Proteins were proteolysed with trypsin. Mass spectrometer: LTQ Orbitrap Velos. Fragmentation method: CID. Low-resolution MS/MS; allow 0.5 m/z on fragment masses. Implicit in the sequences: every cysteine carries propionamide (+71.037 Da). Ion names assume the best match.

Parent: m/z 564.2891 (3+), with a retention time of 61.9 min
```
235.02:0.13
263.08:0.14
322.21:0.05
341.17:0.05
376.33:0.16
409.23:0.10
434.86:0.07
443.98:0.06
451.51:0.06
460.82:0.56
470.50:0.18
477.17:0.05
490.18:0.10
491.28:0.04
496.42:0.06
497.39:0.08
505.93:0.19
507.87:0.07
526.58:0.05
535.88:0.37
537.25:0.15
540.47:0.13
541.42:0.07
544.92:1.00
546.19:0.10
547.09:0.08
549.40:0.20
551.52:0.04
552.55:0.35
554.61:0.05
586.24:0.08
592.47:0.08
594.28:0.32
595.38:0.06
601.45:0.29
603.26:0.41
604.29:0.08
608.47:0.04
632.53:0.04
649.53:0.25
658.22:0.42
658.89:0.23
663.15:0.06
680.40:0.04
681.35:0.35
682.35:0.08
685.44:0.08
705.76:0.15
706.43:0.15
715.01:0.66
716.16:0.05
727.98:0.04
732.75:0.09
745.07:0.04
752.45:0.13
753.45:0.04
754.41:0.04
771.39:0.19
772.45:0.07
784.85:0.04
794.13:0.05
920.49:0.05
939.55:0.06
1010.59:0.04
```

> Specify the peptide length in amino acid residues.
16 residues.

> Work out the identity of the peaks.
322.21 y(2), 409.23 y(3), 537.25 y(4), 594.28 y(5), 681.35 y(6), 341.17 y(6) 2+, 752.45 y(7), 920.49 y(9), 460.82 y(9) 2+, 496.42 y(10) 2+, 544.92 y(11) 2+, 601.45 y(12) 2+, 658.22 y(13) 2+, 715.01 y(14) 2+, 263.08 b(2), 490.18 b(4), 603.26 b(5), 771.39 b(7), 434.86 b(8) 2+, 939.55 b(9), 470.50 b(9) 2+, 1010.59 b(10), 505.93 b(10) 2+, 549.40 b(11) 2+, 685.44 b(14) 2+, 535.88 y(11)-H2O 2+, 592.47 y(12)-H2O 2+, 649.53 y(13)-H2O 2+, 586.24 b(5)-NH3, 754.41 b(7)-NH3, 540.47 b(11)-H2O 2+, 235.02 a(2), 491.28 b(4) isotope, 595.38 y(5) isotope, 604.29 b(5) isotope, 772.45 b(7) isotope

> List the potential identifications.
1. DFLNLPAPAASGQSFR, 99%